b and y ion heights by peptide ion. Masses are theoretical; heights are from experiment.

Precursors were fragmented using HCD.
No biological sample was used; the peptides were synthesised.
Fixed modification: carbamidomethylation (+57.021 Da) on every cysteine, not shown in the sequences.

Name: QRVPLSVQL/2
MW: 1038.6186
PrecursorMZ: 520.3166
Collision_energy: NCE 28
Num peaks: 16
132.102 8 y1
241.148 1 b4^2
260.160 28 y2
285.167 5 b2
297.690 3 b5^2
341.206 13 b6^2
359.229 4 y3
384.235 13 b3
390.740 14 b7^2
446.261 5 y4
454.769 10 b8^2
594.372 26 b5
656.398 4 y6
681.404 65 b6
780.473 100 b7
908.531 17 b8

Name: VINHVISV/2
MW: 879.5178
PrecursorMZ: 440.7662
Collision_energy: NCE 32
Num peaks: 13
118.086 54 y1
205.118 85 y2
213.160 13 b2
232.634 2 b4^2
282.169 5 b5^2
327.203 4 b3
338.711 1 b6^2
464.262 83 b4
554.330 4 y5
563.330 100 b5
668.373 6 y6
676.414 20 b6
763.446 5 b7

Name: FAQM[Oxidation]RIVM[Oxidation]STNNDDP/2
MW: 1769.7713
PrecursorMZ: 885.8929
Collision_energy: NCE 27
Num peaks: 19
116.071 34 y1
219.113 10 b2
231.098 23 y2
347.171 7 b3
460.167 7 y4
574.210 7 y5
650.308 12 b5
656.313 9 b11^2
713.334 15 b12^2
763.392 35 b6
770.848 23 b13^2
828.361 54 b14^2
862.460 100 b7
909.325 12 y8
1009.496 71 b8
1096.528 29 b9
1197.575 37 b10
1311.618 19 b11
1425.661 9 b12

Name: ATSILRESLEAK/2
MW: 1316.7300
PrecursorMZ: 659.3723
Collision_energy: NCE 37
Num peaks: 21
147.113 77 y1
173.092 16 b2
218.150 67 y2
260.124 5 b3
347.193 9 y3
373.208 4 b4
429.738 3 b8^2
473.272 4 y8^2
547.309 4 y5
573.330 7 y10^2
623.854 4 y11^2
642.393 8 b6
771.436 12 b7
832.452 11 y7
858.468 23 b8
945.536 21 y8
971.552 34 b9
1058.620 6 y9
1100.595 100 b10
1145.652 27 y10
1171.632 16 b11

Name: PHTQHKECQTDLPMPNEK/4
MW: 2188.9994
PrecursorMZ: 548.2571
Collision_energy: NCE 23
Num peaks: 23
147.113 2 y1
235.119 3 b2
244.129 5 y4^2
358.176 79 y6^2
414.718 6 y7^2
416.524 2 b10^3
454.867 51 b11^3
487.251 58 y4
492.561 43 b12^3
524.912 16 b13^3
568.592 1 b14^3
573.759 2 b9^2
601.284 2 b5
618.292 12 y5
624.283 3 b10^2
681.796 85 b11^2
698.323 2 y17^3
715.344 96 y6
731.321 3 y12^2
738.338 100 b12^2
828.428 4 y7
852.385 3 b14^2
943.455 2 y8

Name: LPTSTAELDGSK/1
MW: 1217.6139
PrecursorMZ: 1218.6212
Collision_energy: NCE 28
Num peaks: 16
291.166 18 y3
406.193 13 y4
500.271 8 b5
519.277 32 y5
571.309 10 b6
648.320 39 y6
700.351 58 b7
719.357 27 y7
813.435 29 b8
820.405 20 y8
907.437 35 y9
928.462 100 b9
985.484 7 b10
1008.484 24 y10
1072.516 20 b11
1105.537 35 y11

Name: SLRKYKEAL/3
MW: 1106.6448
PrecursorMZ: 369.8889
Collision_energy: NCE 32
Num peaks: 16
132.102 100 y1
179.116 3 b3^2
201.123 15 b2
203.139 16 y2
324.695 12 b5^2
357.224 30 b3
388.742 52 b6^2
453.264 31 b7^2
454.272 26 y7^2
460.277 11 y4
485.319 41 b4
488.782 61 b8^2
510.814 10 y8^2
623.340 6 y5
648.383 24 b5
776.478 26 b6

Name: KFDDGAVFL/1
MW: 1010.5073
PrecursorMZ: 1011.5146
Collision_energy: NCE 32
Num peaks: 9
276.171 8 b2
279.170 9 y2
378.239 2 y3
391.198 35 b3
506.225 51 b4
563.246 9 b5
634.283 81 b6
733.352 100 b7
880.420 38 b8

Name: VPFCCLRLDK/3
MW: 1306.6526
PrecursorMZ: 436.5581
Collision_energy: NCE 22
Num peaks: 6
147.113 3 y1
197.128 5 b2
482.739 8 y7^2
556.273 39 y8^2
581.281 5 b9^2
604.799 100 y9^2

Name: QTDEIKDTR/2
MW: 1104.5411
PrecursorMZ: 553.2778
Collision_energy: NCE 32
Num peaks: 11
175.119 6 y1
276.167 100 y2
316.690 4 y5^2
391.194 9 y3
489.249 5 y8^2
519.289 17 y4
632.373 9 y5
761.415 4 y6
830.389 8 b7
876.442 17 y7
977.490 3 y8

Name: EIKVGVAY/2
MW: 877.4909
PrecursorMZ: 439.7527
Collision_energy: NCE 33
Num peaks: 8
182.081 100 y1
253.118 30 y2
371.229 1 b3
470.297 2 b4
527.319 3 b5
626.387 3 b6
636.372 13 y6
697.424 2 b7

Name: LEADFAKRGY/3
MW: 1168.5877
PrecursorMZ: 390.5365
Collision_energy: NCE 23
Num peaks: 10
243.134 8 b2
371.206 11 y6^2
395.204 1 y3
428.719 7 y7^2
464.238 83 y8^2
523.299 3 y4
528.759 100 y9^2
594.336 4 y5
741.404 3 y6
856.431 2 y7

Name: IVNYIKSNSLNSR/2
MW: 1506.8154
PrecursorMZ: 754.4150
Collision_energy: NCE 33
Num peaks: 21
175.119 9 y1
213.160 22 b2
327.203 50 b3
376.194 6 y3
453.244 15 y8^2
489.278 4 y4
490.266 29 b4
509.786 9 y9^2
576.310 8 y5
591.317 10 y10^2
603.350 4 b5
648.339 40 y11^2
690.353 16 y6
697.873 15 y12^2
777.385 79 y7
905.480 100 y8
1018.564 53 y9
1019.552 20 b9
1181.627 20 y10
1295.670 31 y11
1394.739 3 y12